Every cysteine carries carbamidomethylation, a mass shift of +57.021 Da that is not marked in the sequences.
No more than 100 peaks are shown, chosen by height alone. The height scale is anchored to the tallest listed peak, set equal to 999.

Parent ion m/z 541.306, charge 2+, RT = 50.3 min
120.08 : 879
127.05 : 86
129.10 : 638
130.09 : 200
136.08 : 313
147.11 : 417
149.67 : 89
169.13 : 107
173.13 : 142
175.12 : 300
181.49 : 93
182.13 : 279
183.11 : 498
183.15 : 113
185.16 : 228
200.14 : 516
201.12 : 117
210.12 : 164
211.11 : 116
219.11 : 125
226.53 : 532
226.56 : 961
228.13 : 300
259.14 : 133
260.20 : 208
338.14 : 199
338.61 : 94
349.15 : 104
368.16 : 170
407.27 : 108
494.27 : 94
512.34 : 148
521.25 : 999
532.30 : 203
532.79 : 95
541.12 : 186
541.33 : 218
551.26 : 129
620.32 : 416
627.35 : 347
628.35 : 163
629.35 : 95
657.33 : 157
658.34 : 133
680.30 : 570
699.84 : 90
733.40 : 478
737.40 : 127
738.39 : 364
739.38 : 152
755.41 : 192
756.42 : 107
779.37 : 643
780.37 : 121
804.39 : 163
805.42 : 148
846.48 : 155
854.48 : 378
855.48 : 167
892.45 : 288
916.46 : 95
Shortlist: {"QVVQGYFLK": "very high, 99%"}
Modified residues: none; Bond coverage: 6 of 8; Source protein: Vesicle tethering protein Uso1/P115-like head domain-containing protein (FOMPIDRAFT_1060413, S8EB10)
Peaks accounted for:
120.08	imm. F
129.10	y1-H2O
130.09	y1-NH3
136.08	imm. Y
147.11	y1
200.14	a2
210.12	b2-H2O
211.11	b2-NH3
228.13	b2
260.20	y2
349.15	internal QGY
368.16	internal GYF
407.27	y3
494.27	b5-H2O
532.30	prec-H2O^2+
532.79	prec-NH3^2+
627.35	y5
628.35	y5 M+1
657.33	b6-H2O
658.34	b6-H2O M+1
738.39	y6-NH3
739.38	y6-NH3 M+1
755.41	y6
804.39	b7-H2O
854.48	y7
855.48	y7 M+1
Further peaks fit a co-eluting peptide: AHEVNEVILVGGMTR (3+, m/z 542.29): y1 175.12, b3 338.14, y5 521.25, b5 551.26, y6 620.32, b6 680.30, y7 733.40, b7 779.37, b8 892.45

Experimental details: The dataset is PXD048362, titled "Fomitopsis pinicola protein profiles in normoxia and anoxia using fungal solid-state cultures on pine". Biological source: Fomitopsis pinicola. Enzyme: trypsin. The mass spectrometer was Orbitrap Exploris 480.